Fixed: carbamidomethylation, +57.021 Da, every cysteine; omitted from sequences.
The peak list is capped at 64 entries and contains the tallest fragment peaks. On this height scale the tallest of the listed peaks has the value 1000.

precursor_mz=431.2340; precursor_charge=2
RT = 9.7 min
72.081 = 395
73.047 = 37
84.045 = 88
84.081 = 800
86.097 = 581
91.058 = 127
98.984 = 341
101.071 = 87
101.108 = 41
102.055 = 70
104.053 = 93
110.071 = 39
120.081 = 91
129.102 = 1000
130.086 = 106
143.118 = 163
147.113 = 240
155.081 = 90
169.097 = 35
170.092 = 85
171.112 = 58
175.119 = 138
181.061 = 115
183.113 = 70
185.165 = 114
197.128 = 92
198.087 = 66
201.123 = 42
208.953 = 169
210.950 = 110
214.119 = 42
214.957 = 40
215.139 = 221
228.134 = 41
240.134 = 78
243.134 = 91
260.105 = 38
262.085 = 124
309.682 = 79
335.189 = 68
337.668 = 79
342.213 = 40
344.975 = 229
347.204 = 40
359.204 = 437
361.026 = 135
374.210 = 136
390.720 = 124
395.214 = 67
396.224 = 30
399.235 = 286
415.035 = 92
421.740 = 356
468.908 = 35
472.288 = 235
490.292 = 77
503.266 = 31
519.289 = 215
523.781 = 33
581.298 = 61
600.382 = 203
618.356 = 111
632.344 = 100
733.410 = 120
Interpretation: NM[Oxidation]KIPSR (confidence 99%)
Mods: oxidation on M2 | Formula: C35H64N12O11S | Error: -0.4 ppm | Matched intensity: 35% | Cleavages seen: 5 of 6 | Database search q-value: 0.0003 | Neutral mass: 860.453 Da
Explained peaks: 175.12 (y1 +R), 359.20 (y3 +PS), 472.29 (y4 +I), 600.38 (y5 +K), 374.21 (y6^2+ +M[Oxidation]), 262.09 (b2 +NM[Oxidation]), 503.27 (b4 +KI), 228.13 (y4-NH3^2+), 342.21 (y6-CH4SO^2+), 198.09 (b2-CH4SO), 243.13 (b4-H2O^2+), 399.24 (prec-CH4SO^2+), 84.08 (imm K-NH3), 86.10 (imm L/I), 101.11 (imm K), 104.05 (imm M)

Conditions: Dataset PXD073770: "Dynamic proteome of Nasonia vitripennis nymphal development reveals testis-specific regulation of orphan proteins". Source organism: Nasonia vitripennis. The proteins had been digested by trypsin. The instrument in this experiment was Q Exactive HF.